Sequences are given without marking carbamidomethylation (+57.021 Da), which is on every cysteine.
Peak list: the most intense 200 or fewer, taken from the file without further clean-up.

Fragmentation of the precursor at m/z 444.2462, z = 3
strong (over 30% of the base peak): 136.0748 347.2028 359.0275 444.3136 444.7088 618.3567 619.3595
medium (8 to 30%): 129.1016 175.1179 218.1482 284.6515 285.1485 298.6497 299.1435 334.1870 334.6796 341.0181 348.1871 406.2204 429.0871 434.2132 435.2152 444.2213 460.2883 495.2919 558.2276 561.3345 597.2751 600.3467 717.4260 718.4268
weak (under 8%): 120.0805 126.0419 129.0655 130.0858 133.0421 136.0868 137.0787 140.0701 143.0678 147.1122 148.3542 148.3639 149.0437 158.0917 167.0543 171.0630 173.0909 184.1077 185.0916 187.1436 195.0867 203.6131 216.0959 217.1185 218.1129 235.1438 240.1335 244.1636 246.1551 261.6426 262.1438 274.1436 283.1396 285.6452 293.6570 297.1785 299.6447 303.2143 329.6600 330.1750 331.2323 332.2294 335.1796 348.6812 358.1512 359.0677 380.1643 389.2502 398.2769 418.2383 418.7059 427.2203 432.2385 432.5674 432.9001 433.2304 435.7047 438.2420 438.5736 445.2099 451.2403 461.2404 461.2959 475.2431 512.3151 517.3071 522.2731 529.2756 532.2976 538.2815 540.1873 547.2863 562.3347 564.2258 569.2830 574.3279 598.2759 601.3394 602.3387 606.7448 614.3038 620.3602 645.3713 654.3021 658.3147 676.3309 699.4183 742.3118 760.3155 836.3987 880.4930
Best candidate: QKGHYVGTLTAR
Probability: 0.99
Calculated mass: 1329.7153 Da
Error: +1.1 ppm
Explained intensity: 45%
Backbone bonds with an ion: 8 of 11
Protein match: Nebulin (Neb, A0A571BF58)
Labelled peaks:
120.0805 b2-H2O^2
136.0748 immonium Y
137.0787 immonium Y iso1
158.0917 y1-NH3
173.0909 TA internal
175.1179 y1
195.0867 GH internal
217.1185 b4-H2O^2
240.1335 b2-NH3
246.1551 y2
298.6497 b5-H2O^2
299.1435 b5-NH3^2
299.6447 b5-NH3^2 iso1
330.1750 y3-NH3
347.2028 y3
348.1871 b6-H2O^2
348.6812 b6-NH3^2
358.1512 GHY internal
427.2203 b8-H2O^2
432.2385 y8-NH3^2
433.2304 b4-H2O
434.2132 b4-NH3
435.2152 b4-NH3 iso1
438.2420 precursor-H2O^3
438.5736 precursor-NH3^3
451.2403 b4
460.2883 y4
461.2959 y4 iso1
529.2756 y10-NH3^2
561.3345 y5
562.3347 y5 iso1
597.2751 b5-NH3
598.2759 b5-NH3 iso1
600.3467 y6-H2O
614.3038 b5
618.3567 y6
619.3595 y6 iso1
620.3602 y6 iso2
699.4183 y7-H2O
717.4260 y7
718.4268 y7 iso1
880.4930 y8

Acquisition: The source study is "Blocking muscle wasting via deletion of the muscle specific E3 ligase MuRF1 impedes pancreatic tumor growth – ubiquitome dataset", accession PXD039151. Sample species: Mus musculus. Sample details: material: tibialis anterior muscle (pooled); extract: diGly (K-ε-GG) ubiquitin remnant peptide enrichment. The protein sample was treated with trypsin for digestion. Fragmentation: HCD; instrument: Orbitrap Fusion Lumos.